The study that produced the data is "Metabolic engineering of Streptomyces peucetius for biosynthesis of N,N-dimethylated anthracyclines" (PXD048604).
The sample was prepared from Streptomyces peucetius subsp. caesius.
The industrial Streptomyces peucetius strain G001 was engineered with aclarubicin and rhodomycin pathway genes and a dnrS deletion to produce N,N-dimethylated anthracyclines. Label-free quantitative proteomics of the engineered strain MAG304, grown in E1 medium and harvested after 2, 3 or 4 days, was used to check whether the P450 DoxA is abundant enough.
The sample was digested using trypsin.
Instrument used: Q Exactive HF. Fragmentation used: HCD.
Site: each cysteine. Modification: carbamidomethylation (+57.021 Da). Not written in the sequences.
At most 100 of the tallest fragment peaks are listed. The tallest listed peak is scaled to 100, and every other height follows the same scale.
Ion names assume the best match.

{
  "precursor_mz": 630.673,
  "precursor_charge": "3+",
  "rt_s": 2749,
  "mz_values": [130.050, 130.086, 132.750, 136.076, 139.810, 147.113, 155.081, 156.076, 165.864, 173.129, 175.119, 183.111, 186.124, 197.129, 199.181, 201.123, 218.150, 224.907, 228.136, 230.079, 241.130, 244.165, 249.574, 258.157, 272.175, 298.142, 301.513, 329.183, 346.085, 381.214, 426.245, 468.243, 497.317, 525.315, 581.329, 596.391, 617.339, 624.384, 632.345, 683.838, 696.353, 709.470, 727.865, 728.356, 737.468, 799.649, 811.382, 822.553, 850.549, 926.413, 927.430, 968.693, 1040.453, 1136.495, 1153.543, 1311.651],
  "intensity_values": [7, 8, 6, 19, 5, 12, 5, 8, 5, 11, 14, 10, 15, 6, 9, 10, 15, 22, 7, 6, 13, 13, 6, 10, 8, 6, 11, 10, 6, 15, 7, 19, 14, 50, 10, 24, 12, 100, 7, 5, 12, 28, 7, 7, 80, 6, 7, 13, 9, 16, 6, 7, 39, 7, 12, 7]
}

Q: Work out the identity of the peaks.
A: {"y1 +K": 147.113, "y2 +A": 218.150, "y3 +Y": 381.214, "y4 +S": 468.243, "y5 +L": 581.329, "y6 +D": 696.353, "y7 +D": 811.382, "y8 +D": 926.413, "y9 +N": 1040.453, "y10 +L": 1153.543, "b2 +TR": 258.157, "b4 +PA": 426.245, "b5 +V": 525.315, "b6 +V": 624.384, "b7 +L": 737.468, "b8 +L": 850.549, "y1-17": 130.086, "y2-17": 201.123, "b2-17": 241.130, "a5": 497.317, "a6": 596.391, "a7": 709.470, "a8": 822.553, "int. LN": 228.136, "int. ND": 230.079, "imm(Y)": 136.076}

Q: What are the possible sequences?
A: TRPAVVLLNDDDLSYAK (confidence 0.99)

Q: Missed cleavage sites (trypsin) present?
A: Zero.

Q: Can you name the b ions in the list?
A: b2, b4, b5, b6, b7 and b8.

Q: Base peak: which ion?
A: What appears at m/z 624.384 is b6, namely the first 6 residues (TRPAVV), charge 1+.